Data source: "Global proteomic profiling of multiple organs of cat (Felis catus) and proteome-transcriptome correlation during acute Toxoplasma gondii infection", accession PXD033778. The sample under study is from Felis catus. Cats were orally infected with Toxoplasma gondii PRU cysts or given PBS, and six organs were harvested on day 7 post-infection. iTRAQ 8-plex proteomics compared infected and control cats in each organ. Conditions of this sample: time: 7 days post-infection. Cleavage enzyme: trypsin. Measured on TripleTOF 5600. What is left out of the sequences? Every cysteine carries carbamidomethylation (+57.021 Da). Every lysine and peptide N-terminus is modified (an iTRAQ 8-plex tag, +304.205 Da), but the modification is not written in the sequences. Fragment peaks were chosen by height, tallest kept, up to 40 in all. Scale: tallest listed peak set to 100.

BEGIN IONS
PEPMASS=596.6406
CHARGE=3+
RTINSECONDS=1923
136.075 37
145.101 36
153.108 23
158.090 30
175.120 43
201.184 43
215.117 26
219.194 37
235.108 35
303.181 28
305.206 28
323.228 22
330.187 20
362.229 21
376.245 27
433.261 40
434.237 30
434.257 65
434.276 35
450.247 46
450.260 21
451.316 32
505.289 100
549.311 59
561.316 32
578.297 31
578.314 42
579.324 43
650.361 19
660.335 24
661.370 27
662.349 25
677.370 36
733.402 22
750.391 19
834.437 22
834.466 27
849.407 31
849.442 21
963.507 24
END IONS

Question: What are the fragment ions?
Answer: 175.12 = y1+; 303.18 = y3+; 450.25 = y4+; 549.31 = y5+; 677.37 = y6+; 849.41 = y8+; 434.26 = b1+; 505.29 = b2+; 158.09 = y1-NH3+; 215.12 = y2-NH3+; 660.34 = y6-NH3+

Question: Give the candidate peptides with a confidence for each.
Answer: {"EAFTADGDQVFAGR": 0.99}